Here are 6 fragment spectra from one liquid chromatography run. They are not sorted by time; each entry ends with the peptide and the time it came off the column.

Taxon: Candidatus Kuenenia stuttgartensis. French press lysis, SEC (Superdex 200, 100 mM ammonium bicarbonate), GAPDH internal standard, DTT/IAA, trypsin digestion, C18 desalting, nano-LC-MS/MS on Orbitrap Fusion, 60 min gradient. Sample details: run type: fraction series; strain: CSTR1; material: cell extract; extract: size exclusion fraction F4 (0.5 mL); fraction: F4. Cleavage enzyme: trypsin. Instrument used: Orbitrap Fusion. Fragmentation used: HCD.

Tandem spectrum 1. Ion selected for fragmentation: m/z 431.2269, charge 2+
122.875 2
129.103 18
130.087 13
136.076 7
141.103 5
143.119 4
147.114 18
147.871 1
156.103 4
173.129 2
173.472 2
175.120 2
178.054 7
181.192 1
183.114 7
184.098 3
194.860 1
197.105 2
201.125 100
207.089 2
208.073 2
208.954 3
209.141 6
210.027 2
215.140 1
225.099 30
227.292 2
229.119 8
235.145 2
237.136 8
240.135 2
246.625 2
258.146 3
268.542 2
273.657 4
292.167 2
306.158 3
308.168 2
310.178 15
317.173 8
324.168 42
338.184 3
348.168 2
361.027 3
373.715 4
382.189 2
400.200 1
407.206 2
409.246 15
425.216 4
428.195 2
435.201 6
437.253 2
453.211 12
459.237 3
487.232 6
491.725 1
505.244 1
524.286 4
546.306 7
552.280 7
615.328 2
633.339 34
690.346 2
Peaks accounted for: 147.11 (y1 +K) | 310.18 (y2 +Y) | 409.25 (y3 +V) | 546.31 (y4 +H) | 273.66 (y4^2) | 633.34 (y5 +S) | 317.17 (y5^2) | 373.72 (y6^2 +L) | 229.12 (b2 +DL) | 453.21 (b4 +SH) | 552.28 (b5 +V) | 129.10 (y1-18) | 130.09 (y1-17) | 292.17 (y2-18) | 615.33 (y5-18) | 308.17 (y5-18^2) | 435.20 (b4-18) | 201.13 (a2) | 425.22 (a4) | 524.29 (a5) | 197.11 (int SH-28) | 207.09 (int SH-18) | 209.14 (int HV-28) | 225.10 (int SH) | 237.14 (int HV) | 306.16 (int SHV-18) | 324.17 (int SHV) | 338.18 (int LSH) | 400.20 (int HVY) | 437.25 (int LSHV) | 487.23 (int SHVY) | 136.08 (immonium Y)
Possible identities: {"DLSHVYK": "99%"}
Eluted at 15.3 min

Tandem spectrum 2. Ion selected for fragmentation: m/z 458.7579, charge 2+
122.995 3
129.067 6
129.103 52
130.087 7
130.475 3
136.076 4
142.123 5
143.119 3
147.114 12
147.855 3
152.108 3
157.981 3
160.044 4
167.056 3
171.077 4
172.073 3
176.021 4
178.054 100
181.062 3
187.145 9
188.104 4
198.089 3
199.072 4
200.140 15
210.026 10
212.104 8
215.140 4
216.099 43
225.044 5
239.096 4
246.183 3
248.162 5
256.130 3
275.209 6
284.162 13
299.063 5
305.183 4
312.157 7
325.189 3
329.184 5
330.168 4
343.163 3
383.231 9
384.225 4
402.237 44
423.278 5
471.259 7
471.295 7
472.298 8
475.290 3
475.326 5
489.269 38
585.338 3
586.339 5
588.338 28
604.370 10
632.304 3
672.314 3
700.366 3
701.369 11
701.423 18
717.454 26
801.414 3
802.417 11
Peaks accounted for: 147.11 (y1 +K) | 248.16 (y2 +T) | 305.18 (y3 +G) | 402.24 (y4 +P) | 489.27 (y5 +S) | 588.34 (y6 +V) | 701.42 (y7 +I) | 216.10 (b2 +TN) | 329.18 (b3 +I) | 129.10 (y1-18) | 130.09 (y1-17) | 384.23 (y4-18) | 471.26 (y5-18) | 198.09 (b2-18) | 199.07 (b2-17) | 312.16 (b3-17) | 188.10 (a2) | 256.13 (int PGT) | 284.16 (int VSP) | 343.16 (int SPGT)
Possible identities: {"TNIVSPGTK": "99%"}
Eluted at 14.1 min

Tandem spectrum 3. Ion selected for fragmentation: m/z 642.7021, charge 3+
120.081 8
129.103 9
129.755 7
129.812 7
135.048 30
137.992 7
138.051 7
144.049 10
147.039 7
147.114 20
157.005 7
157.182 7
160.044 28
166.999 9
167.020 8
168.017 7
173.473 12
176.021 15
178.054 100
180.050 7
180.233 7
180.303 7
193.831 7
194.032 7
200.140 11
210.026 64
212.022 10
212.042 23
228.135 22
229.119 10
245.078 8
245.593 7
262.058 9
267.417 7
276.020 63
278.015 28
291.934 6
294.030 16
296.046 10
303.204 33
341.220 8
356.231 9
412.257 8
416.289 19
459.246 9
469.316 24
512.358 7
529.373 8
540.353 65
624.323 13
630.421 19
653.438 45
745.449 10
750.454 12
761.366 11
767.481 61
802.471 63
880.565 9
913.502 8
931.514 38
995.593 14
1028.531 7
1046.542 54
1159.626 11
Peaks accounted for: 147.11 (y1 +K) | 303.20 (y3 +GV) | 416.29 (y4 +I) | 529.37 (y5 +L) | 630.42 (y6 +T) | 745.45 (y7 +D) | 802.47 (y8 +G) | 931.51 (y9 +E) | 1046.54 (y10 +D) | 1159.63 (y11 +L) | 356.23 (b4) | 469.32 (b5 +I) | 540.35 (b6 +A) | 653.44 (b7 +I) | 767.48 (b8 +N) | 880.57 (b9 +L) | 995.59 (b10 +D) | 129.10 (y1-18) | 913.50 (y9-18) | 1028.53 (y10-18) | 750.45 (b8-17) | 512.36 (a6) | 200.14 (int IN-28) | 228.14 (int IN) | 229.12 (int LD) | 245.08 (int DE) | 341.22 (int INL) | 412.26 (int IAIN)
Possible identities: {"KGGIIAINLDEGDTLIGVK": "99%"}
Eluted at 30.3 min

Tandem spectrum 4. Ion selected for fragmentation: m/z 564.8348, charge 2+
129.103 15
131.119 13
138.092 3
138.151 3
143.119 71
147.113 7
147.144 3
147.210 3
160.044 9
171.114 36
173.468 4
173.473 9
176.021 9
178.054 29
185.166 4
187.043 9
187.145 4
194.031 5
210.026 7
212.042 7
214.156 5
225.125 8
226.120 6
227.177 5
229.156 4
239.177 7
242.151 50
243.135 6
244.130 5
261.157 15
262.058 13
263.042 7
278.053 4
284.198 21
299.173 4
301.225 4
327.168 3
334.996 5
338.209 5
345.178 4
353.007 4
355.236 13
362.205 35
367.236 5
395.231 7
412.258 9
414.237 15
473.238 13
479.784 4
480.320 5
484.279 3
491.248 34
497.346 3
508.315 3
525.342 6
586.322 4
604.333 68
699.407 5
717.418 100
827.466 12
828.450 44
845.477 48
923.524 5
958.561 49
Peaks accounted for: 147.11 (y1 +K) | 261.16 (y2 +N) | 362.21 (y3 +T) | 491.25 (y4 +E) | 604.33 (y5 +L) | 717.42 (y6 +L) | 845.48 (y7 +Q) | 958.56 (y8 +L) | 479.78 (y8^2) | 171.11 (b2 +GI) | 284.20 (b3 +L) | 412.26 (b4 +Q) | 525.34 (b5 +L) | 129.10 (y1-18) | 244.13 (y2-17) | 345.18 (y3-17) | 473.24 (y4-18) | 586.32 (y5-18) | 699.41 (y6-18) | 827.47 (y7-18) | 828.45 (y7-17) | 414.24 (y7-18^2) | 395.23 (b4-17) | 508.32 (b5-17) | 143.12 (a2) | 497.35 (a5) | 214.16 (int LQ-28) | 225.13 (int LE-18) | 227.18 (int IL) | 242.15 (int LQ) | 243.14 (int LE) | 355.24 (int ILQ) | 484.28 (int QLLE)
Possible identities: {"GILQLLETNK": "99%"}
Eluted at 30.1 min

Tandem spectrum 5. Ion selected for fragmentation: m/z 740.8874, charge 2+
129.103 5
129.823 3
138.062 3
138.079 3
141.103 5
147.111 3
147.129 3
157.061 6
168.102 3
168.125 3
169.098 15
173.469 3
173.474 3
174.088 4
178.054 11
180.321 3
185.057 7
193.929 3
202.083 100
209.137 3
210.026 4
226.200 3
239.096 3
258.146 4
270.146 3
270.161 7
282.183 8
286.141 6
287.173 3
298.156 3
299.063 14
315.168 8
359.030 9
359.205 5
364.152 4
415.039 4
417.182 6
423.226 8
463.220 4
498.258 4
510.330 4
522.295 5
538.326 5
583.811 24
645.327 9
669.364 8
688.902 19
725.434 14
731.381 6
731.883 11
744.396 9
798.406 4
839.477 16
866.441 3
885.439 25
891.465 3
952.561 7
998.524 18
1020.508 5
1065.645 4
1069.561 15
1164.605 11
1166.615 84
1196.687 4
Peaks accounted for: 423.23 (y3 +FEK) | 522.30 (y4 +V) | 669.36 (y5 +F) | 798.41 (y6 +E) | 885.44 (y7 +S) | 998.52 (y8 +I) | 1069.56 (y9 +A) | 1166.62 (y10 +P) | 583.81 (y10^2) | 202.08 (b2 +SN) | 315.17 (b3 +I) | 129.10 (y1-18) | 258.15 (y2-18) | 185.06 (b2-17) | 174.09 (a2) | 287.17 (a3) | 731.88 (prec-18^2) | 141.10 (int PA-28) | 169.10 (int PA) | 282.18 (int IPA) | 364.15 (int SEF) | 463.22 (int SEFV) | 498.26 (int PAISE) | 645.33 (int PAISEF)
Possible identities: {"SNIPAISEFVFEK": "99%"}
Eluted at 30.2 min

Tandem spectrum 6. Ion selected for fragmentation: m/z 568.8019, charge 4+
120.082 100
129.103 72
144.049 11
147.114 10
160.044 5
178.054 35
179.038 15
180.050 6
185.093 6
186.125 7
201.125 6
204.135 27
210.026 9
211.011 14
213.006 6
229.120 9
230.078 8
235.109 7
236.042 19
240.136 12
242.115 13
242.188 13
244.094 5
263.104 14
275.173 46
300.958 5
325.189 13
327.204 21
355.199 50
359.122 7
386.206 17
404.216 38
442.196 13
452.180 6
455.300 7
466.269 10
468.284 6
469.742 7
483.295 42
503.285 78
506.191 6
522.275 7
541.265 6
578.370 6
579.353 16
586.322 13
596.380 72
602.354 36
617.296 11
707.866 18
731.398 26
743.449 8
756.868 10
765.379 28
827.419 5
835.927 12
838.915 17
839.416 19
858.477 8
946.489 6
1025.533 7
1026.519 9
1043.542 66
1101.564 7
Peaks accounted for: 147.11 (y1 +K) | 204.14 (y2 +G) | 275.17 (y3 +A) | 404.22 (y4 +E) | 503.29 (y5 +V) | 602.35 (y6 +V) | 731.40 (y7 +E) | 946.49 (y9 +SQ) | 1043.54 (y10 +P) | 522.28 (y10^2) | 586.32 (y11^2 +K) | 707.87 (y13^2 +NE) | 765.38 (y14^2 +D) | 838.92 (y15^2 +F) | 242.19 (b2 +KL) | 483.30 (b5 +PSG) | 596.38 (b6 +I) | 743.45 (b7 +F) | 858.48 (b8 +D) | 1101.56 (b10 +NE) | 835.93 (b15^2) | 129.10 (y1-18) | 186.13 (y2-18) | 386.21 (y4-18) | 1025.53 (y10-18) | 1026.52 (y10-17) | 756.87 (y14-17^2) | 466.27 (b5-17) | 578.37 (b6-18) | 579.35 (b6-17) | 827.42 (b15-17^2) | 455.30 (a5) | 185.09 (int PS) | 201.13 (int EV-28) | 229.12 (int EV) | 230.08 (int DN) | 235.11 (int FD-28) | 242.12 (int PSG) | 244.09 (int NE) | 263.10 (int FD) | 355.20 (int EKP) | 359.12 (int DNE) | 442.20 (int PSQE) | 506.19 (int FDNE) | 541.27 (int PSQEV) | 617.30 (int PSGIFD) | 120.08 (immonium F) | 839.42 (y15^2+i)
Possible identities: {"KLPSGIFDNEKPSQEVVEAGK": "99%"}
Eluted at 24.0 min